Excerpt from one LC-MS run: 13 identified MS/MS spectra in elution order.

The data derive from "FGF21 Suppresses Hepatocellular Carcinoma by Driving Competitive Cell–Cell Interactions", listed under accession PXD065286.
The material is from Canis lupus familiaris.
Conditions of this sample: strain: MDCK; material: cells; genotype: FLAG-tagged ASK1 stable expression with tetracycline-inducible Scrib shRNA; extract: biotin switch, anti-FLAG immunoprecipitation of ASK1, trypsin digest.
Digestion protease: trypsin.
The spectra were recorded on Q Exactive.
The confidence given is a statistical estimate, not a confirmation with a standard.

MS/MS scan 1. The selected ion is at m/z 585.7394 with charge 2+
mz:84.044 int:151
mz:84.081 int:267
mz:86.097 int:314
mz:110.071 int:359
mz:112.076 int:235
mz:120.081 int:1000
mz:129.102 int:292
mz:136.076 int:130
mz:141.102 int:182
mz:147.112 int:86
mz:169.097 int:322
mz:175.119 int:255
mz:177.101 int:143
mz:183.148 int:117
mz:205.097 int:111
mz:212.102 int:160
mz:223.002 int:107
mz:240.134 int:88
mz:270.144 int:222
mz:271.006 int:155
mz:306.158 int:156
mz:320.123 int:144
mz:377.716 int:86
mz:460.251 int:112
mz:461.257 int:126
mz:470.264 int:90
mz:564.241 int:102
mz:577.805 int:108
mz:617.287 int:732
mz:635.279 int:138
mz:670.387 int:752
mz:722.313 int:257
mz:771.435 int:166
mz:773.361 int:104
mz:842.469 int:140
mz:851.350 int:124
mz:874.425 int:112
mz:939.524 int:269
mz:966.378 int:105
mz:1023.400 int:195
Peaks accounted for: 84.04 is E-H2O immonium; 120.08 is F immonium; 175.12 is y1; 177.10 is a2; 205.10 is b2; 306.16 is y2; 320.12 is b3; 564.24 is y4; 635.28 is y5; 722.31 is y6; 851.35 is y7; 966.38 is y8; 1023.40 is y9
Top candidate: FGDESAEEMR
How sure: confident, 99%
Calculated monoisotopic mass: 1169.4659 Da
Backbone bonds with an ion: 8 of 9
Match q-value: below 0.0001

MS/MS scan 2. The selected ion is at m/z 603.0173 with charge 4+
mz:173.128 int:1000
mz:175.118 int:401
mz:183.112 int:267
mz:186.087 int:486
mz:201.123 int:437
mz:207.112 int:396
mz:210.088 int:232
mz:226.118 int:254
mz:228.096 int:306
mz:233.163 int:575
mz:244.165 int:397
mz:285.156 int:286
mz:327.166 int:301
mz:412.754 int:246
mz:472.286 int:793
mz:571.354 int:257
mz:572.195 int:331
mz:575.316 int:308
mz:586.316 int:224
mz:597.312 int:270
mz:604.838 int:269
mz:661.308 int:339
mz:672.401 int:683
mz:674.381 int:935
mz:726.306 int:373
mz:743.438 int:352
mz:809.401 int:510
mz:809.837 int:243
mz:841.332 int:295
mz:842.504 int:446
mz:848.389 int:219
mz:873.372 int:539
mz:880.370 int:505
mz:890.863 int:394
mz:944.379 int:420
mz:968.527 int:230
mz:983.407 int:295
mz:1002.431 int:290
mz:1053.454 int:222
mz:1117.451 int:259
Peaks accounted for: 175.12 is y1; 207.11 is y3²⁺; 226.12 is b3-H2O; 285.16 is int(VGQ); 327.17 is b4-H2O; 661.31 is y5; 841.33 is y14²⁺; 873.37 is y7; 890.86 is y15²⁺; 983.41 is y17²⁺; 1002.43 is y8; 1053.45 is y9-CH4SO; 1117.45 is y9
Top candidate: VGSTVGQVC[+45.9877]ATDKDEPDTM[+15.9949]HTR
How sure: probable, 90%

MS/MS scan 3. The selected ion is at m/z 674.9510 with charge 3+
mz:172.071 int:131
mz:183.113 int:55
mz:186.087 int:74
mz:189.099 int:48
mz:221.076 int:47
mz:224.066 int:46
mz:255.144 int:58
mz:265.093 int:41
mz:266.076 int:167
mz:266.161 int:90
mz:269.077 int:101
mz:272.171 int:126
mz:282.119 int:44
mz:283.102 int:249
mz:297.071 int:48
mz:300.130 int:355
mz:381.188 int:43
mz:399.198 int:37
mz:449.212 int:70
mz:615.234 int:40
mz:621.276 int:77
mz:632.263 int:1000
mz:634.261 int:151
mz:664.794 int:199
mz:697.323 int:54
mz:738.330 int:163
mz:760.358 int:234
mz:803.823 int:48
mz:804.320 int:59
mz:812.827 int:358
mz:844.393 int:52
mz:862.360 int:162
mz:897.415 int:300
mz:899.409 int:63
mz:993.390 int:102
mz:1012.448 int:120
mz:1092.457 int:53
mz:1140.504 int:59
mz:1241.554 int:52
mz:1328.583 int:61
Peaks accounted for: 172.07 is b2; 186.09 is int(GQ); 255.14 is y2-NH3; 266.16 is int(HK); 269.08 is int(C[+45.9877]F-CO); 272.17 is y2; 282.12 is b3-H2O; 283.10 is b3-NH3; 297.07 is int(C[+45.9877]F); 300.13 is b3; 381.19 is b4-H2O; 399.20 is b4; 449.21 is y7²⁺; 615.23 is y5-NH3; 621.28 is y10²⁺; 632.26 is y5; 664.79 is y11²⁺; 738.33 is y12²⁺; 760.36 is y6; 803.82 is y13-H2O²⁺; 804.32 is y13-NH3²⁺; 812.83 is y13²⁺; 862.36 is y14²⁺; 897.42 is y7; 993.39 is b9-H2O; 1012.45 is y8; 1140.50 is y9; 1241.55 is y10; 1328.58 is y11
Top candidate: NGQVC[+45.9877]FSTQDHKPC[+45.9877]NPR
How sure: probable, 90%
Taxon: Canis lupus

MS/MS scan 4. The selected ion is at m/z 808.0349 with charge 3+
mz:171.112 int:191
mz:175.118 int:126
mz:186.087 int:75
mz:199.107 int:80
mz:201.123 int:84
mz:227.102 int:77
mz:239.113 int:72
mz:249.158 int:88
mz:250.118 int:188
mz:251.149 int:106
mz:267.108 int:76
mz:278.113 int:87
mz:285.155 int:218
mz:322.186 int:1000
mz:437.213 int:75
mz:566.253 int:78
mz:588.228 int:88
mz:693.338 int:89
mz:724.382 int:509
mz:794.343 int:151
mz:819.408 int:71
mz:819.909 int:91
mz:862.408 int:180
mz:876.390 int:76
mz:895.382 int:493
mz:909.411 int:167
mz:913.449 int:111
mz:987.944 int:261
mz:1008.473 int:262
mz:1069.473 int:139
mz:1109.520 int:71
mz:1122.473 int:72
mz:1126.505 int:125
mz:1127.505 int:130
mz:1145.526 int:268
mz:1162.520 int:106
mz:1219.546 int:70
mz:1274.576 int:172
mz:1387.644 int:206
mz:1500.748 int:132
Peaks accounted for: 171.11 is b2; 175.12 is y1; 186.09 is int(AN); 239.11 is int(TH); 250.12 is int(NY-CO); 251.15 is int(HL); 267.11 is int(EH); 278.11 is int(NY); 285.16 is b3; 322.19 is y2; 437.21 is y3; 566.25 is y4; 794.34 is y6; 819.41 is y13²⁺; 819.91 is y13²⁺+i; 895.38 is y7; 913.45 is y15²⁺; 987.94 is y16²⁺; 1008.47 is y8; 1069.47 is y17²⁺; 1126.51 is y18²⁺; 1127.51 is y9-H2O; 1145.53 is y9; 1274.58 is y10; 1387.64 is y11; 1500.75 is y12
Top candidate: VANYC[+45.9877]STHLLEHITNNEDFR
How sure: probable, 90%
Taxon: Canis lupus

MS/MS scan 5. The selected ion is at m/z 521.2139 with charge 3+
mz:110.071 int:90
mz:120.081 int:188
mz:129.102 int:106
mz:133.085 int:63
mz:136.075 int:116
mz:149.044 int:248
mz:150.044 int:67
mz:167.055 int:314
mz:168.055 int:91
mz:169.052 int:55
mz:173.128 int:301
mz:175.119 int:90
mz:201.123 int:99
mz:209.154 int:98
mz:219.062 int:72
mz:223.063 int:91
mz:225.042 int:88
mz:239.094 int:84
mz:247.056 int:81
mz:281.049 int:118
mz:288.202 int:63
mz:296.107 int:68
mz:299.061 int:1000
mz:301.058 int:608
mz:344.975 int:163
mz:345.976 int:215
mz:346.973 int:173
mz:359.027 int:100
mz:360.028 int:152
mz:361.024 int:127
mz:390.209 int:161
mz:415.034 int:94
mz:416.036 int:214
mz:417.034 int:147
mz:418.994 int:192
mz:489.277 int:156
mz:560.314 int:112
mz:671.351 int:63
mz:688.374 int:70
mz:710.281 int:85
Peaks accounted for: 136.08 is Y immonium; 173.13 is a2; 175.12 is y1; 201.12 is b2; 390.21 is y3; 489.28 is y4; 560.31 is y5; 671.35 is y6-NH3; 688.37 is y6
Top candidate: SLC[+45.9877]PC[+45.9877]YDQAVSQR
How sure: probable, 90%
Taxon: Canis lupus

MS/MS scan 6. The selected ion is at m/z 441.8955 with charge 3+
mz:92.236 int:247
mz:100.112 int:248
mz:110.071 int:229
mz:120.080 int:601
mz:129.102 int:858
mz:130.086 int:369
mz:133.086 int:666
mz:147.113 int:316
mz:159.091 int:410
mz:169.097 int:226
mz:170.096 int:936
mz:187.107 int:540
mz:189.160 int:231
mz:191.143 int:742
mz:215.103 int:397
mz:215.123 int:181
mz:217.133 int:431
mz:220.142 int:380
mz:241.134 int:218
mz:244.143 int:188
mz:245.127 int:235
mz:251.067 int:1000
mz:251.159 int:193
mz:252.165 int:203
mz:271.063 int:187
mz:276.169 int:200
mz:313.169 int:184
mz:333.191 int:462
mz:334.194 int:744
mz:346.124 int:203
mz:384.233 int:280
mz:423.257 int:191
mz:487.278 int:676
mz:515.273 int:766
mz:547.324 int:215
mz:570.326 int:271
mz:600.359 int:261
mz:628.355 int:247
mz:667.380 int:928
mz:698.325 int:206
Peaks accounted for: 129.10 is y1-H2O; 130.09 is y1-NH3; 147.11 is y1; 159.09 is W immonium; 333.19 is y2; 384.23 is b4; 487.28 is a5; 515.27 is b5; 547.32 is y4; 600.36 is a6; 628.36 is b6
Top candidate: LRGGMLC[+45.9877]TLWK
How sure: probable, 90%
Taxon: Canis lupus

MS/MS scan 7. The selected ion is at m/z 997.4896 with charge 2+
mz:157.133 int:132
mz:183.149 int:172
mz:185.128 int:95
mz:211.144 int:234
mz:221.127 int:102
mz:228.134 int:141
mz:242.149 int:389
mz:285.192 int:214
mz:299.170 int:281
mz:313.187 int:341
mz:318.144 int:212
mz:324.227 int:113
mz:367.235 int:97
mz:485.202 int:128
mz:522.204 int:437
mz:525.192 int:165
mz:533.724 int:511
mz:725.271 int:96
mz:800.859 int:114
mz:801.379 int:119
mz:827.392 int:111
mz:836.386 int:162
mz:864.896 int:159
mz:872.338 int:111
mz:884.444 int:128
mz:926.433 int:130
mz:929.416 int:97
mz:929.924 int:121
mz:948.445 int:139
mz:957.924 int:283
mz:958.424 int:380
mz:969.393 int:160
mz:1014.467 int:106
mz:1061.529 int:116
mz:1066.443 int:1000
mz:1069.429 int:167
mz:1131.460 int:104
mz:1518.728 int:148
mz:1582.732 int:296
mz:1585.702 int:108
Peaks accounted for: 157.13 is a2; 185.13 is b2; 228.13 is int(GAV); 242.15 is b3; 285.19 is a4; 299.17 is int(IQG); 313.19 is b4; 324.23 is int(PLI); 522.20 is y4; 1518.73 is y13-CH4SO; 1582.73 is y13
Top candidate: AIGAVPLIQGEYM[+15.9949]IPC[+45.9877]EK
How sure: probable, 90%

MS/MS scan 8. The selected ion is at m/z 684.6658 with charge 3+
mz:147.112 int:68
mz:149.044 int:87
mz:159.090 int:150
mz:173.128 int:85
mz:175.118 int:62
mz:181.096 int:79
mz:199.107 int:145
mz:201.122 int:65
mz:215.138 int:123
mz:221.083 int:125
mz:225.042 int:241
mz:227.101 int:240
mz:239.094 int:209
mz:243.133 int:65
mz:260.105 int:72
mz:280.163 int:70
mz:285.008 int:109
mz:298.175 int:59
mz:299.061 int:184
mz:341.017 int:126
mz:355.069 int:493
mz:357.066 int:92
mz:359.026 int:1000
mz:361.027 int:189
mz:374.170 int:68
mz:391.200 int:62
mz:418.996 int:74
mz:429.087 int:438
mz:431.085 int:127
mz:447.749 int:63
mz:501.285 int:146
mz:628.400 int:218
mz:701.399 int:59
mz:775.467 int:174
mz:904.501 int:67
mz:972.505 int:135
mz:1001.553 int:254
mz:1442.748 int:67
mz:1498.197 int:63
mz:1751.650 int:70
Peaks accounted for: 147.11 is y1; 201.12 is y2-NH3; 215.14 is a2; 243.13 is b2; 280.16 is int(PTV-H2O); 298.18 is int(PTV); 374.17 is b3; 501.29 is y9²⁺; 628.40 is y6; 775.47 is y7; 904.50 is y8; 1001.55 is y9
Top candidate: ELMQC[+45.9877]ATDLPEFPTVLAK
How sure: probable, 90%

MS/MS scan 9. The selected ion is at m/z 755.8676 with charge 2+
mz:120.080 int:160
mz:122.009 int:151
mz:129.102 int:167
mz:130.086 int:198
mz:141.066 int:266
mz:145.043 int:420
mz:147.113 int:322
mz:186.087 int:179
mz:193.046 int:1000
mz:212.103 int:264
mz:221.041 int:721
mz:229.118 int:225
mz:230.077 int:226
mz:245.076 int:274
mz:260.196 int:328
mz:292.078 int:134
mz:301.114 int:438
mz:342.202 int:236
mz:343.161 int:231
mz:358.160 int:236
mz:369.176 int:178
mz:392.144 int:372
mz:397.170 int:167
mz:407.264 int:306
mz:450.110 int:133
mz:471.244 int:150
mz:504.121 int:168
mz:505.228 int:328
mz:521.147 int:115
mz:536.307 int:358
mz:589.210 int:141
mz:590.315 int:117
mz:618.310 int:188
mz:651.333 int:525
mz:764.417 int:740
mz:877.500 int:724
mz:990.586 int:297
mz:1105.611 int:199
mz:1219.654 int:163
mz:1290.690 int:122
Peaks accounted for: 120.08 is F immonium; 129.10 is y1-H2O; 130.09 is y1-NH3; 147.11 is y1; 186.09 is int(AN); 193.05 is a2; 221.04 is b2; 229.12 is int(DL); 230.08 is int(ND); 245.08 is int(DE); 260.20 is y2; 292.08 is b3; 301.11 is int(AND); 342.20 is int(DLL); 343.16 is int(NDL); 358.16 is int(IDE); 392.14 is int(DEF); 407.26 is y3; 450.11 is int(C[+45.9877]AND); 471.24 is int(LIDE); 504.12 is b5-NH3; 505.23 is int(IDEF); 521.15 is b5; 536.31 is y4; 651.33 is y5; 764.42 is y6; 877.50 is y7; 990.59 is y8; 1105.61 is y9; 1219.65 is y10; 1290.69 is y11
Top candidate: AC[+45.9877]ANDLLIDEFLK
How sure: probable, 90%
Taxon: Canis lupus

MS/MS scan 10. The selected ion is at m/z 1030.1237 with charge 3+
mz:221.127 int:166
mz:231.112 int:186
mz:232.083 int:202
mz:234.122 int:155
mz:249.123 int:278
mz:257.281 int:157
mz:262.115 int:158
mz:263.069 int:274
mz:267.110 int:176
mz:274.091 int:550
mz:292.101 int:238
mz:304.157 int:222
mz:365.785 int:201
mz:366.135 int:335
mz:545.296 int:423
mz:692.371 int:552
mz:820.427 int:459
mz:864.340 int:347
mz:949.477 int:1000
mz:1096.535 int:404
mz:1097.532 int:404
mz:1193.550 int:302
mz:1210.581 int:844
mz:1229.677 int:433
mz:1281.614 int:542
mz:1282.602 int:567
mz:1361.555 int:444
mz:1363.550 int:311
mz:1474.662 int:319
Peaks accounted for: 221.13 is a2; 231.11 is b2-H2O; 249.12 is b2; 263.07 is int(M[+15.9949]D); 304.16 is y2; 545.30 is y4; 692.37 is y5; 820.43 is y6; 864.34 is b7; 949.48 is y7; 1096.54 is y8; 1097.53 is y8+i; 1193.55 is y9-NH3; 1210.58 is y9; 1281.61 is y10; 1361.56 is b12; 1474.66 is b13
Top candidate: FTLDC[+45.9877]THPVEDGIM[+15.9949]DAANFEQFLQER
How sure: probable, 90%
Taxon: Canis lupus

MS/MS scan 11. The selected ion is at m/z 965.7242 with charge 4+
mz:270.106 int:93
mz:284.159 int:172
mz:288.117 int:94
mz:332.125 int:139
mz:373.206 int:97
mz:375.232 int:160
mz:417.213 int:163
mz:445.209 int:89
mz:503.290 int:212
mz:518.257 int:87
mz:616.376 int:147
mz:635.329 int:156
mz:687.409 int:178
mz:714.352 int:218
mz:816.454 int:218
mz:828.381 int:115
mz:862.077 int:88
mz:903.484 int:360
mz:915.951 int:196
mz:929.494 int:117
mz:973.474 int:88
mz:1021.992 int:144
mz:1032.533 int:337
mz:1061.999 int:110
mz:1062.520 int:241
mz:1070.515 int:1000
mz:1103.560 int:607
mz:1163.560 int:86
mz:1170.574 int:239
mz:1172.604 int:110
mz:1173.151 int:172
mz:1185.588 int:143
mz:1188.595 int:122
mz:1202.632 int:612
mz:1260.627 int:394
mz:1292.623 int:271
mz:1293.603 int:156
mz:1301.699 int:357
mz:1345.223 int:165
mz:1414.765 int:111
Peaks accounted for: 270.11 is b3-H2O; 288.12 is b3; 332.13 is int(PM[+15.9949]S); 445.21 is int(IPM[+15.9949]S); 828.38 is y6; 862.08 is y21³⁺; 915.95 is y14²⁺; 973.47 is y15²⁺; 1021.99 is y16²⁺; 1062.00 is y17-NH3²⁺; 1070.52 is y17²⁺; 1163.56 is b12; 1170.57 is y19²⁺; 1185.59 is y9; 1260.63 is y21-CH4SO²⁺; 1292.62 is y21²⁺
Top candidate: GTEAVGSTFLEAIPM[+15.9949]SLPPDVEFNRPFLC[+45.9877]ILYDR
How sure: probable, 90%
Taxon: Bos taurus

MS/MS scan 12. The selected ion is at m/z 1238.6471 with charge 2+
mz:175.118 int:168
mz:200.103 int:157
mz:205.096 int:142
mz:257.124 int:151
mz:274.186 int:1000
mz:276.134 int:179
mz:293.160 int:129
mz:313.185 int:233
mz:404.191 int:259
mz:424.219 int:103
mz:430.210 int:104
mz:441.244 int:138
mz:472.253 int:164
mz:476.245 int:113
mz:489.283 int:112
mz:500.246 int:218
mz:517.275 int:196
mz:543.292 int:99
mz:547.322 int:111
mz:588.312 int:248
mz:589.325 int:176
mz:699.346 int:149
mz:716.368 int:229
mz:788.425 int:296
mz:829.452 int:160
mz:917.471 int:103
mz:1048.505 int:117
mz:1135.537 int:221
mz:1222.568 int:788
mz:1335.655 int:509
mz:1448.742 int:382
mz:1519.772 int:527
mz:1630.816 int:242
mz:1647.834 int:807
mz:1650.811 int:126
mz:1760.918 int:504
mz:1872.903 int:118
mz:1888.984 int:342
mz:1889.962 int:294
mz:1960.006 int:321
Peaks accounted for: 175.12 is y1; 200.10 is int(AQ); 205.10 is b2; 257.12 is int(GAQ); 274.19 is y2; 276.13 is b3; 313.19 is int(AQL); 404.19 is b4; 441.24 is int(QLAQ); 476.25 is y4; 489.28 is a5; 500.25 is b5-NH3; 517.28 is b5; 588.31 is b6; 589.33 is y5; 699.35 is b7-NH3; 716.37 is b7; 788.43 is y7; 829.45 is b8; 917.47 is y8; 1048.51 is y9; 1135.54 is y10; 1222.57 is y11; 1335.66 is y12; 1448.74 is y13; 1519.77 is y14; 1630.82 is y15-NH3; 1647.83 is y15; 1760.92 is y16; 1888.98 is y17; 1960.01 is y18
Top candidate: FGAQLAQIQALISSMEAQLSDVR
How sure: confident, 99%
Calculated monoisotopic mass: 2475.2792 Da
Backbone bonds with an ion: 19 of 22
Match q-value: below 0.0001

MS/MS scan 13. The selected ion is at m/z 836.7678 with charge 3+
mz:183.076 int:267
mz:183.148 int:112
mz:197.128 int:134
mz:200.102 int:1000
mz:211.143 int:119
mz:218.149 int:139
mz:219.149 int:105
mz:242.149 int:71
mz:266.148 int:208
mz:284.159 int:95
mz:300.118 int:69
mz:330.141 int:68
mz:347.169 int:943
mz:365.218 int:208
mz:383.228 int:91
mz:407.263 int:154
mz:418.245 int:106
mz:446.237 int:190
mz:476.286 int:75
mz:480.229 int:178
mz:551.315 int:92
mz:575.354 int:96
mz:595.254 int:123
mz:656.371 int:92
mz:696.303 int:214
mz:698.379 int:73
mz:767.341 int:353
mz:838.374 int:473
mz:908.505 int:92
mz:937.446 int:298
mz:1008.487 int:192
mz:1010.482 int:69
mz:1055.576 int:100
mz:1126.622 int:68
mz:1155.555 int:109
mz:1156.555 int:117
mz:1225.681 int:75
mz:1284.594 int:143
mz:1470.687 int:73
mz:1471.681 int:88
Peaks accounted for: 183.08 is b2-NH3; 183.15 is int(PL-CO); 197.13 is int(VP); 200.10 is b2; 211.14 is int(PL); 218.15 is y2; 242.15 is int(AVA); 266.15 is int(PVS-H2O); 284.16 is int(PVS); 330.14 is b3-NH3; 347.17 is b3; 383.23 is int(PVSV); 407.26 is int(VPLP); 418.25 is a4; 446.24 is b4; 480.23 is y4; 595.25 is y5; 656.37 is b6; 696.30 is y6; 767.34 is y7; 838.37 is y8; 937.45 is y9; 1008.49 is y10; 1155.56 is y11; 1156.56 is y11+i; 1284.59 is y12; 1470.69 is y14; 1471.68 is y14+i
Top candidate: AQFVPLPVSVSVEFAVAATDC[+45.9877]IAK
How sure: probable, 90%
Taxon: Bos taurus